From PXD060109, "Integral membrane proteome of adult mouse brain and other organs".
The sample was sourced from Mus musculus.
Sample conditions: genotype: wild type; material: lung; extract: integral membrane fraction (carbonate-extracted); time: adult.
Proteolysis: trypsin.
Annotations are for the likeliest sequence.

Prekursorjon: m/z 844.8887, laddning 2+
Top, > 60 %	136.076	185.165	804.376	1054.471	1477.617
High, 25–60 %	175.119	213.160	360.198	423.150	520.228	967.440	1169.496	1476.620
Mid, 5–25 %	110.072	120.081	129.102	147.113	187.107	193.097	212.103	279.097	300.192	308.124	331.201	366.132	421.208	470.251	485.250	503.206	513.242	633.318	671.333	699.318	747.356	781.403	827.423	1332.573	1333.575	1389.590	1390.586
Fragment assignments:
175.119	y1 +R
360.198	y3 +GQ
520.228	y4 +C(cam)
633.318	y5 +I
747.356	y6 +N
804.376	y7 +G
967.440	y8 +Y
1054.471	y9 +S
1169.496	y10 +D
1332.573	y11 +Y
1389.590	y12 +G
1476.620	y13 +S
213.160	b2 +LV
300.192	b3 +S
503.206	y4-17
185.165	a2
187.107	int(VS)
279.097	int(YD)
308.124	int(SGY)
366.132	int(YDS)
423.150	int(SGYD)
136.076	imm Y
1390.586	y12 isotope
1477.617	y13 isotope
Sequences that fit: {"LVSGYDSYGNIC(cam)GQR": "99%"}
Modifications: carbamidomethylation on C12
Theoretical neutral mass: 1687.7624 Da
Error: +0.3 ppm
Cleavages seen: 12 of 14
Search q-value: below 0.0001
Source protein: Choline transporter-like protein 1 (Slc44a1, Q6X893)
Organism: Mus musculus